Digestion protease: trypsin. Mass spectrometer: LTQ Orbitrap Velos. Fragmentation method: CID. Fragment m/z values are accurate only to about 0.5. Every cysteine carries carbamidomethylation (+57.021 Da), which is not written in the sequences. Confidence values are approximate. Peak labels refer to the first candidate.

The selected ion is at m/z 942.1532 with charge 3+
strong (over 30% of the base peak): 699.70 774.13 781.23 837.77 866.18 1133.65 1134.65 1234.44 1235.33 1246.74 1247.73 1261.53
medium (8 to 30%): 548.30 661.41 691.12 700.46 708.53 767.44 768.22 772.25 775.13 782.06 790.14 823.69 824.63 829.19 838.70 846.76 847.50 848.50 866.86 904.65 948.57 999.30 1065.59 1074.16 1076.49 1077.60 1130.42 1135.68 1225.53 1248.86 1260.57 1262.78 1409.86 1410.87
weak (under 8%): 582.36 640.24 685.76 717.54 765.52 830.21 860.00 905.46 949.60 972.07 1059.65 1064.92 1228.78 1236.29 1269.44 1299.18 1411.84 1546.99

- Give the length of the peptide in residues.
  The peptide is 23 residues long.

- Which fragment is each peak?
  y20++ = 1234.44 | y9 = 1133.65 | y10 = 1246.74 | y9 M+1 = 1134.65 | y21+++ or b15-H2O++ = 866.18 | b13-H2O++ = 781.23 | y10 M+1 = 1247.73 | b12-H2O++ = 699.70 | y12++ = 774.13 | y11 = 1409.86 | y6 = 847.50 | y7 = 948.57 | y5 = 661.41 | y11 M+1 = 1410.87 | y8 = 1076.49 | y16-H2O++ = 999.30 | y6 M+1 = 848.50 | b14++ or b21+++ = 846.76 | y4 = 548.30 | y8 M+1 = 1077.60 | b13++ = 790.14 | b12++ = 708.53 | y10-H2O = 1228.78 | b11++ = 640.24 | b21++ = 1269.44 | y7 M+1 = 949.60 | y17++ = 1064.92 | y8-NH3 = 1059.65 | y12 = 1546.99

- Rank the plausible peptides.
  1) QTKPNQIEPLEHYLGQTWLMEIR | 0.99